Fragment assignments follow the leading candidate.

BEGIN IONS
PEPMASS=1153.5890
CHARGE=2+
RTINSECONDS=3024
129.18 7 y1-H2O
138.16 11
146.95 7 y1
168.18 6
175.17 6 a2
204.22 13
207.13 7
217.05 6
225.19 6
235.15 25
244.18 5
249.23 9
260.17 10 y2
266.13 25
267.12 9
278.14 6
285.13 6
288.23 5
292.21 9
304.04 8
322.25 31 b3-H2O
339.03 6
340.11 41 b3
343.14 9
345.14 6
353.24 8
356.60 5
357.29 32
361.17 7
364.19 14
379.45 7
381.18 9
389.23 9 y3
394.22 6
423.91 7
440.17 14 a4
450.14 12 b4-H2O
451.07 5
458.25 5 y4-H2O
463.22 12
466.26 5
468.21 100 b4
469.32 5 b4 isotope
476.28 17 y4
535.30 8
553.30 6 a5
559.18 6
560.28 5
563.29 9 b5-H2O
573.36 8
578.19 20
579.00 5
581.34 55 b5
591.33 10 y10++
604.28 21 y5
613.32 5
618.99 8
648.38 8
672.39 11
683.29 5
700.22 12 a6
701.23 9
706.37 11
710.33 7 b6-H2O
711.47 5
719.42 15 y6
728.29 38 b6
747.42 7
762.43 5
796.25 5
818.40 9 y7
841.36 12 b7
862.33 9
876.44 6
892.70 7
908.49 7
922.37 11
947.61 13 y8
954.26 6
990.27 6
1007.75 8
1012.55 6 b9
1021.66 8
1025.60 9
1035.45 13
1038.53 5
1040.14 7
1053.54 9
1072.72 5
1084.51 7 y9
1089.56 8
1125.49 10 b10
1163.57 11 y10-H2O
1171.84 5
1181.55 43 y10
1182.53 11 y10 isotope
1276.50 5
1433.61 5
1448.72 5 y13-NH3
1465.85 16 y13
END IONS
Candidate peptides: {"DSHQLFIGNLPHEVDKSELK": "99%"}
Molecular formula: C102H160N28O33
Error: -3.0 ppm
Matched intensity: 51%
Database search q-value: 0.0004
Protein match: Ras GTPase-activating protein-binding protein 1 (G3BP1, Q13283)
Position in protein: 338-357
Peptide ends: one end was not made by the enzyme
Residues whose order the peaks leave open: D1-H3, G8-N9

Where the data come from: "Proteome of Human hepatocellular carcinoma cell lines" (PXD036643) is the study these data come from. Biological source: Homo sapiens. The sample: run type: fraction series; strain: HCCLM3; material: cultured cells; health: hepatocellular carcinoma; medium: DMEM with 10% fetal bovine serum; extract: whole-cell lysate tryptic peptides, high-pH reversed-phase fractionated; fraction: 4. The digest was prepared with trypsin. Instrument: Q Exactive HF, HCD. Fragment tolerance: 0.5 m/z.